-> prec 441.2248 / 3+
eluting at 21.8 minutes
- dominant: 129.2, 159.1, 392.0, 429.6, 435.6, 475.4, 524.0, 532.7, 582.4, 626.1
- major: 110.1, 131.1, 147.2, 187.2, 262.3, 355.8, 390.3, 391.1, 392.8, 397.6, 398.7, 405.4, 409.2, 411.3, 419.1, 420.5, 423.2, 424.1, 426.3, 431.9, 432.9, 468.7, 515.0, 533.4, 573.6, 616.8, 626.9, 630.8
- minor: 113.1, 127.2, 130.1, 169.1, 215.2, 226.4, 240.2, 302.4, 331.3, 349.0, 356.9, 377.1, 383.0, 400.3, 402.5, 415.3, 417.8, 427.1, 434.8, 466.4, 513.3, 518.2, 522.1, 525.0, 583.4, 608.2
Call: ASVDSTQDKKN[Deamidated]K - high, 98%
PTMs: deamidation on N11 | Elemental formula: C53H92N16O23 | Precursor mass error: +0.3 ppm | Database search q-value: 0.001 | Order not shown by the fragments: T6-D8
Fragment annotation: 129.2 (y1-18), 131.1 (a2), 147.2 (y1), 159.1 (b2), 262.3 (y2), 355.8 (y9(3+)), 390.3 (y3), 431.9 (y7(2+)), 435.6 (p-18(3+)), 475.4 (y8(2+)), 518.2 (y4), 532.7 (y9(2+)), 582.4 (y10(2+)), 626.1 (y11(2+))

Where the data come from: Peptides were generated by digestion with trypsin. Which fragmentation method? HCD. Expect fragment mass errors of up to 0.5 m/z.